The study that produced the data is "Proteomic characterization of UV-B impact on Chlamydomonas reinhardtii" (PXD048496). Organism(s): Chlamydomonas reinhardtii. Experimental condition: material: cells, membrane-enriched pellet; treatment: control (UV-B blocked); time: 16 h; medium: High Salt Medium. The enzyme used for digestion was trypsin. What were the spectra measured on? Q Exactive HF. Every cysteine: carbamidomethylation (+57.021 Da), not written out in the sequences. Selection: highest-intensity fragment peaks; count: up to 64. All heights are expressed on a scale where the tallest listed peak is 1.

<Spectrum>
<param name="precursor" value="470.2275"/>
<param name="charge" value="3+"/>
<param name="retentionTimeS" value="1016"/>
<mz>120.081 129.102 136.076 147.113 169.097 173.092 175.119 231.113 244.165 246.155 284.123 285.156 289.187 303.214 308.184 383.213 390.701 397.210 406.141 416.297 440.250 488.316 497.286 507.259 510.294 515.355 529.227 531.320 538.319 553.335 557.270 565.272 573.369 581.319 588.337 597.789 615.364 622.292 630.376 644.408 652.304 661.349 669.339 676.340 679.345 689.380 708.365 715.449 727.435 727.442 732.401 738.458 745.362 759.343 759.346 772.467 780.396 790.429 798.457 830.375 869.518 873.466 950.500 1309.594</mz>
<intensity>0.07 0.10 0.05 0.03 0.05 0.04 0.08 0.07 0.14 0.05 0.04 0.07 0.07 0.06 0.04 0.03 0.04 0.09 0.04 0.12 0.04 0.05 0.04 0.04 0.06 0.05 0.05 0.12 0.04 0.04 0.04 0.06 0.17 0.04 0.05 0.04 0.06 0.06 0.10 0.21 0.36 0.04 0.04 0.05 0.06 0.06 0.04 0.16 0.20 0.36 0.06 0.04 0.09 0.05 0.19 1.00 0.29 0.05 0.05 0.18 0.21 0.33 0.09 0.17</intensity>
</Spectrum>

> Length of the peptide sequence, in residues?
The peptide has 12 residues.

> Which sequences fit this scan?
- VDDEGLKSFENR, probability 0.99

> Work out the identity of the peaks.
- 120.08: imm. F
- 175.12: y1
- 390.70: y6²⁺
- 565.27: y4
- 597.79: y10²⁺
- 652.30: y5
- 780.40: y6
- 950.50: y8
- 1309.59: y11

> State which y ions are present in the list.
y1, y4, y5, y6, y8, y10 and y11.

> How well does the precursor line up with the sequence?
The theoretical m/z is 470.2283, which gives an error of -1.7 ppm.

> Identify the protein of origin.
MPN domain-containing protein (CHLRE_01g016050v5, A0A2K3E5Q8), residues 1296 to 1307.

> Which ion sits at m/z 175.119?
The ion at m/z 175.119 is y1, corresponding to the last residue (R), charge 1+.